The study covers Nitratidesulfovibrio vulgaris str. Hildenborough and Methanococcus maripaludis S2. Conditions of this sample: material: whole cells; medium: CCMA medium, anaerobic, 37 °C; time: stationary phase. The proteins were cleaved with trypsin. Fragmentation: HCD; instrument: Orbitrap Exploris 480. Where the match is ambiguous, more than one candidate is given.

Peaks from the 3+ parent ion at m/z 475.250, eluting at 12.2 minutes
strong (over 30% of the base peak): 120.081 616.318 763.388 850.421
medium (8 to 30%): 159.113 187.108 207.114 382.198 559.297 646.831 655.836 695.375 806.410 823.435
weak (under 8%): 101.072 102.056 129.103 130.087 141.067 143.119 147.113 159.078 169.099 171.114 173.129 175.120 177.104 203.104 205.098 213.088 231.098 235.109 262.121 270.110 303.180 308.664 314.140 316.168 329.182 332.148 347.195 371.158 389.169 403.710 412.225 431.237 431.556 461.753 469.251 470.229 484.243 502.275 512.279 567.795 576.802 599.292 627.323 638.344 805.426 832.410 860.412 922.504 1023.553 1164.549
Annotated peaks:
ion	m/z
y1 +K	147.113
y3 +AE	347.195
y6 +GYK	695.375
y7 +Q	823.435
y7^2	412.225
y8 +V	922.504
y8^2	461.753
y9 +T	1023.553
y9^2	512.279
y10^2 +E	576.802
y11^2 +T	627.323
y12^2 +G	655.836
b2 +LG	171.114
y1-H2O	129.103
y1-NH3	130.087
y3-H2O	329.182
y7-H2O	805.426
y7-NH3	806.410
y7-NH3^2	403.710
y10-H2O^2	567.795
y12-H2O^2	646.831
b5-H2O	484.243
a2	143.119
prec-H2O^3	469.251
internal TET	332.148
internal GTET	389.169
Imm-Q	101.072
Imm-E	102.056
Leading candidate: LGTETVQGYKAEK, probable
PTMs: none
Bond coverage: 9 of 12
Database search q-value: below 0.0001
Species: Nitratidesulfovibrio vulgaris
Residues the ladder does not order: G8-K10, A11-E12
Probable second peptide in the scan: VSFGGAQQR/2 at m/z 475.25, with y1 175.120, b2 187.108, y2 303.180, y3 431.237, y4 502.275, y5 559.297, y6 616.318, y7 763.388, y8 850.421